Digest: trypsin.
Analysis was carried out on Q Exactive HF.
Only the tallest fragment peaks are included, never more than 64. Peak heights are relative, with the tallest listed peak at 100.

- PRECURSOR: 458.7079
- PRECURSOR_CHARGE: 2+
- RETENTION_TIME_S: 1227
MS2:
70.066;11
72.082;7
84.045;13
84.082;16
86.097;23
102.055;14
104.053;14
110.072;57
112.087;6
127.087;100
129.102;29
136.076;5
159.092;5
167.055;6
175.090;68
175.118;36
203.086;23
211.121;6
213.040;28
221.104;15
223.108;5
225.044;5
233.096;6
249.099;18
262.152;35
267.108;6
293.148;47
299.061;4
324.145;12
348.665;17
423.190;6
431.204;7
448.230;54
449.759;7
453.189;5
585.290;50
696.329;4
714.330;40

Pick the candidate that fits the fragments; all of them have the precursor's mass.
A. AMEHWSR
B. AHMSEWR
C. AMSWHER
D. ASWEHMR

Best fit: A

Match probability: 0.99
Matched peaks: 84.045 [immonium E-18], 102.055 [immonium E], 104.053 [immonium M], 110.072 [immonium H], 112.087 [immonium R-17], 159.092 [immonium W], 175.090 [a(2)], 175.118 [y(1)], 203.086 [b(2)], 249.099 [int EH-18], 262.152 [y(2)], 267.108 [int EH], 293.148 [y(4)^2], 324.145 [int HW], 348.665 [y(5)-18^2], 423.190 [y(6)^2], 431.204 [y(3)-17], 448.230 [y(3)], 453.189 [int EHW], 585.290 [y(4)], 696.329 [y(5)-18], 714.330 [y(5)]